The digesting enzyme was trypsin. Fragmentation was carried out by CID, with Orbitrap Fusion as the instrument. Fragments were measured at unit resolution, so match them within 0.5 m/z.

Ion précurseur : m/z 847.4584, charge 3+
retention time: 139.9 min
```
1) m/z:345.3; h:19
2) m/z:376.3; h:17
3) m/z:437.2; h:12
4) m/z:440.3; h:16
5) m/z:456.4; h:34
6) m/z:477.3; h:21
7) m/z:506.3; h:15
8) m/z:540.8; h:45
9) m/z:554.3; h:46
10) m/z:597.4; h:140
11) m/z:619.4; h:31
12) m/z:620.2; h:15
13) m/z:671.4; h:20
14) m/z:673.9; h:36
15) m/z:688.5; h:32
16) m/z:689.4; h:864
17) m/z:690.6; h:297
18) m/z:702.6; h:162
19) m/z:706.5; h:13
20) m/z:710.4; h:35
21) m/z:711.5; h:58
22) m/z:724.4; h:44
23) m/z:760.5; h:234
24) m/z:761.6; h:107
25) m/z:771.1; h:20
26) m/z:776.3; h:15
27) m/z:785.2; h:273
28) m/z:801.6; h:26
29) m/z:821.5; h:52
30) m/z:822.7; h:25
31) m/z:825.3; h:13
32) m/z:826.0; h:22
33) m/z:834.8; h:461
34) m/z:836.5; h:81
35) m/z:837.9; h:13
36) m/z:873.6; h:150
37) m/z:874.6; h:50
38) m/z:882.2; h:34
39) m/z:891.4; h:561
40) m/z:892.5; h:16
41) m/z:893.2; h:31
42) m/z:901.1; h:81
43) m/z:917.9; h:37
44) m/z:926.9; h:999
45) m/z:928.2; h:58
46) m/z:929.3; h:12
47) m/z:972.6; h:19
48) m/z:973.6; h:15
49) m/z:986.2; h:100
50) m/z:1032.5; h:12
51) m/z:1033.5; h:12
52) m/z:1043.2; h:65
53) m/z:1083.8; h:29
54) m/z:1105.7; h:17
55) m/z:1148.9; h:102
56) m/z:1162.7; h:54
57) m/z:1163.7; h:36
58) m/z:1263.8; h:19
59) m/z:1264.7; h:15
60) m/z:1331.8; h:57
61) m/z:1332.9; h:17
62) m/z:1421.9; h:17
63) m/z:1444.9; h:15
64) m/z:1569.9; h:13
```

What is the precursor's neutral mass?
Taking the proton mass 1.00728 off the m/z and then multiplying by 3 gives 2539.353 Da.

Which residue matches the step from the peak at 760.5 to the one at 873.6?
The difference is 113.1, which corresponds to leucine or isoleucine (L/I), residue mass 113.1.

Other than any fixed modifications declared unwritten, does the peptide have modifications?
The answer is yes: a TMT 6/10/11-plex tag on the N-terminus and a TMT 6/10/11-plex tag on K19.

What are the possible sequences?
(+229.16)-LIYSDPDETTGFVLAPDTK(+229.16) (99%)

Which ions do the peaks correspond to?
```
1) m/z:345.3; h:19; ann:unknown
2) m/z:376.3; h:17; ann:unknown
3) m/z:437.2; h:12; ann:unknown
4) m/z:440.3; h:16; ann:unknown
5) m/z:456.4; h:34; ann:b2
6) m/z:477.3; h:21; ann:y2
7) m/z:506.3; h:15; ann:unknown
8) m/z:540.8; h:45; ann:unknown
9) m/z:554.3; h:46; ann:unknown
10) m/z:597.4; h:140; ann:unknown
11) m/z:619.4; h:31; ann:b3
12) m/z:620.2; h:15; ann:b3 M+1
13) m/z:671.4; h:20; ann:unknown
14) m/z:673.9; h:36; ann:b10-H2O^2+
15) m/z:688.5; h:32; ann:b4-H2O
16) m/z:689.4; h:864; ann:y4
17) m/z:690.6; h:297; ann:y4 M+1
18) m/z:702.6; h:162; ann:b11-H2O^2+
19) m/z:706.5; h:13; ann:b4
20) m/z:710.4; h:35; ann:unknown
21) m/z:711.5; h:58; ann:b11^2+
22) m/z:724.4; h:44; ann:unknown
23) m/z:760.5; h:234; ann:y5
24) m/z:761.6; h:107; ann:y5 M+1
25) m/z:771.1; h:20; ann:unknown
26) m/z:776.3; h:15; ann:unknown
27) m/z:785.2; h:273; ann:b12^2+
28) m/z:801.6; h:26; ann:unknown
29) m/z:821.5; h:52; ann:b5
30) m/z:822.7; h:25; ann:unknown
31) m/z:825.3; h:13; ann:unknown
32) m/z:826.0; h:22; ann:unknown
33) m/z:834.8; h:461; ann:b13^2+
34) m/z:836.5; h:81; ann:unknown
35) m/z:837.9; h:13; ann:unknown
36) m/z:873.6; h:150; ann:y6
37) m/z:874.6; h:50; ann:y6 M+1
38) m/z:882.2; h:34; ann:b14-H2O^2+
39) m/z:891.4; h:561; ann:b14^2+
40) m/z:892.5; h:16; ann:unknown
41) m/z:893.2; h:31; ann:unknown
42) m/z:901.1; h:81; ann:unknown
43) m/z:917.9; h:37; ann:unknown
44) m/z:926.9; h:999; ann:b15^2+
45) m/z:928.2; h:58; ann:unknown
46) m/z:929.3; h:12; ann:unknown
47) m/z:972.6; h:19; ann:unknown
48) m/z:973.6; h:15; ann:unknown
49) m/z:986.2; h:100; ann:unknown
50) m/z:1032.5; h:12; ann:unknown
51) m/z:1033.5; h:12; ann:unknown
52) m/z:1043.2; h:65; ann:y17^2+
53) m/z:1083.8; h:29; ann:unknown
54) m/z:1105.7; h:17; ann:unknown
55) m/z:1148.9; h:102; ann:unknown
56) m/z:1162.7; h:54; ann:b8
57) m/z:1163.7; h:36; ann:b8 M+1
58) m/z:1263.8; h:19; ann:unknown
59) m/z:1264.7; h:15; ann:unknown
60) m/z:1331.8; h:57; ann:unknown
61) m/z:1332.9; h:17; ann:unknown
62) m/z:1421.9; h:17; ann:unknown
63) m/z:1444.9; h:15; ann:unknown
64) m/z:1569.9; h:13; ann:unknown
```

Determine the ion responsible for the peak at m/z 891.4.
m/z 891.4 corresponds to b14^2+, i.e. the first 14 residues (LIYSDPDETTGFVL), charge 2+.

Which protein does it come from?
Scavenger mRNA decapping enzyme (PAPYR_3683, A0ABQ8UPB1), residues 179 to 197.

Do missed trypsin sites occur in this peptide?
There are none.

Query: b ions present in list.
b2, b3, b4, b5, b8, b11, b12, b13, b14 and b15.